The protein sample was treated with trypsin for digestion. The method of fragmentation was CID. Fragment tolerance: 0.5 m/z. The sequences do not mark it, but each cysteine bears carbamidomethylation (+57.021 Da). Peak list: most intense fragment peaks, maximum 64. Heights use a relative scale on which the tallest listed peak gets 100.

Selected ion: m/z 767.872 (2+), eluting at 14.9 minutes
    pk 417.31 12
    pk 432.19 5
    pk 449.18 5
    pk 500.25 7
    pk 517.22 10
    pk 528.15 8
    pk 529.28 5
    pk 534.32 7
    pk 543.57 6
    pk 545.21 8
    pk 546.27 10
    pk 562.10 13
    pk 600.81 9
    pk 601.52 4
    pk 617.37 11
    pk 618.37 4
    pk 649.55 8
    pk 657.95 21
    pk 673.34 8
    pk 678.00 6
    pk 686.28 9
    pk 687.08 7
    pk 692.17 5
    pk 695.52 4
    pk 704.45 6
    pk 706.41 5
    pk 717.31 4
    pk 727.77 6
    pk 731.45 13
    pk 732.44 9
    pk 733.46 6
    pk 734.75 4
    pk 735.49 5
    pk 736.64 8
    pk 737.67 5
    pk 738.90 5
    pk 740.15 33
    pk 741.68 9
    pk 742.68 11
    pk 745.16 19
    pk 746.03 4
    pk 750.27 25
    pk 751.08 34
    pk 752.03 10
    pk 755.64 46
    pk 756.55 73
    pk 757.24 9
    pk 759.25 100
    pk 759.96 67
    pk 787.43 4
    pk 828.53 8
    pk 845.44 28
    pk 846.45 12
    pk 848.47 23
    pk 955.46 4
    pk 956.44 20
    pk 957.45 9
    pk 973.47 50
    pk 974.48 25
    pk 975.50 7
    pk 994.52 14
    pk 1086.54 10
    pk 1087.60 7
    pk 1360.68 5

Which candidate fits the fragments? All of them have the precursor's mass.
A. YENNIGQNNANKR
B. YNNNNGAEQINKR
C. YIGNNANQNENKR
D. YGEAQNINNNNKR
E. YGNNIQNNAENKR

E

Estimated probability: 0.99
Identified fragments: 417.31 y3, 546.27 y4, 617.37 y5, 731.45 y6, 845.44 y7, 973.47 y8, 1086.54 y9, 600.81 y10^2+, 657.95 y11^2+, 686.28 y12^2+, 449.18 b4, 1360.68 b12, 955.46 y8-H2O, 956.44 y8-NH3, 432.19 b4-NH3, 545.21 b5-NH3, 673.34 b6-NH3, 787.43 b7-NH3, 534.32 a5, 759.25 prec-H2O^2+, 618.37 y5 isotope, 846.45 y7 isotope, 957.45 y8-NH3 isotope, 974.48 y8 isotope, 1087.60 y9 isotope